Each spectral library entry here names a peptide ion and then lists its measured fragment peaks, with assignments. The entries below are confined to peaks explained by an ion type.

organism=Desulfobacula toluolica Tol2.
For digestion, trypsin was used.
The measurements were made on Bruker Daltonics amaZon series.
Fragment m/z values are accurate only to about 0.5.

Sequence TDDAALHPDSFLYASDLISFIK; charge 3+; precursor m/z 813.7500
m/z: 2032.9; Int: 100.0 b(19)
m/z: 973.9; Int: 78.7 b(18)^2
m/z: 494.3; Int: 52.2 y(4)
m/z: 759.0; Int: 47.9 b(14)^2
m/z: 407.2; Int: 41.1 y(3)
m/z: 1719.5; Int: 34.2 b(16)
m/z: 917.0; Int: 33.9 b(17)^2
m/z: 1283.4; Int: 28.1 b(12)
m/z: 922.5; Int: 26.2 y(8)
m/z: 1604.5; Int: 25.3 b(15)
m/z: 1091.0; Int: 19.0 b(20)^2
m/z: 607.3; Int: 17.7 y(5)
m/z: 720.3; Int: 13.0 y(6)
m/z: 724.2; Int: 11.6 b(7)
m/z: 964.9; Int: 11.0 b(18)-H2O^2 or b(18)-NH3^2
m/z: 1156.6; Int: 11.0 y(10)
m/z: 993.6; Int: 9.8 y(9)
m/z: 835.5; Int: 8.7 y(7)
m/z: 260.0; Int: 6.2 y(2)
m/z: 633.3; Int: 4.4 b(12)-H2O^2
m/z: 714.7; Int: 4.0 b(13)-H2O^2
m/z: 851.4; Int: 3.7 b(16)-H2O^2
m/z: 926.8; Int: 3.5 y(16)^2
m/z: 1007.8; Int: 3.3 b(19)-H2O^2
Confidence: very high, 99%